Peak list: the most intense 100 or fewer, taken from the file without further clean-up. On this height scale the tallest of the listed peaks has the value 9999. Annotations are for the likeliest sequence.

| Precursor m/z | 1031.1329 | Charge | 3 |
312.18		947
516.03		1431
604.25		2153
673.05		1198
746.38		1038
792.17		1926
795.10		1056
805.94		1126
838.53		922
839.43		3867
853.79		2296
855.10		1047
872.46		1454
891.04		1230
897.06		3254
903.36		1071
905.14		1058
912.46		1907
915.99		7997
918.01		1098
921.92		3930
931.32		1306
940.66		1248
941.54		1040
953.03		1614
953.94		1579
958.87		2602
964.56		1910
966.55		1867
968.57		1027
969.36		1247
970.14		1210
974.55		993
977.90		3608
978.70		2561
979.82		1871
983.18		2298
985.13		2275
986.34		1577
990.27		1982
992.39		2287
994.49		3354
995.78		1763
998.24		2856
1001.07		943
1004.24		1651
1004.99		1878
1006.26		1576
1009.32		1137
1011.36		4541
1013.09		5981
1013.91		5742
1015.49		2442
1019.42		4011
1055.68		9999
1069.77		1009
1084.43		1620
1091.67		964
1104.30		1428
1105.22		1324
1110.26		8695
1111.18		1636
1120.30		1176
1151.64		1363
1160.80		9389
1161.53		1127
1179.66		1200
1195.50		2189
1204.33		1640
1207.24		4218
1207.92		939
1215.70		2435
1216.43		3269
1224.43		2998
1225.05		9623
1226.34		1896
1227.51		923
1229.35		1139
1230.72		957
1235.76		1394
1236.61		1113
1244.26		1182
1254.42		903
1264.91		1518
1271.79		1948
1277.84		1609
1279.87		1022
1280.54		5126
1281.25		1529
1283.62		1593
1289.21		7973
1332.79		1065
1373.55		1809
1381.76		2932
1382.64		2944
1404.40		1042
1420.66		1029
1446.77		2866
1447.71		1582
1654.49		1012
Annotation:
| m/z | ion |
|---|---|
| 312.18 | b3-H2O+ |
| 604.25 | y6+ |
| 977.90 | y19++ or b17++ |
| 1013.09 | b18++ |
| 1019.42 | b8-NH3+ or y20-H2O++ |
| 1110.26 | y21++ |
| 1160.80 | y22++ |
| 1195.50 | y12+ |
| 1224.43 | y23++ |
| 1381.76 | y25++ |
Best candidate: VTEWQQTYTYDSGIHSGANTC[Methylthio]VPSVSSK
Chance of being right: 0.99
Modified residues: methylthio (MMTS) blocking on C21
Formula: C132H199N35O47S2
Monoisotopic mass: 3090.3699 Da
Mass error: +2.3 ppm
Share of listed intensity explained: 18%
Bonds covered: 7 of 27
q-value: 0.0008
Source protein: Junction plakoglobin (JUP, P14923)
Neutral mass: 3090.377 Da
Residues whose order the peaks leave open: V1-E3, W4-Q5, Y8-S16, G17-A18, N19-V22, P23-K28

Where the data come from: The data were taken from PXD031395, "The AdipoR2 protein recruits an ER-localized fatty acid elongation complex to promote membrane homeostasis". The study's record names Caenorhabditis elegans and Homo sapiens. Experimental condition: material: whole worms; extract: anti-HA immunoprecipitate; method: Orbitrap Fusion, CID ion trap. Proteolysis was carried out with trypsin. Fragmentation was carried out by CID. Expect fragment mass errors of up to 0.5 m/z.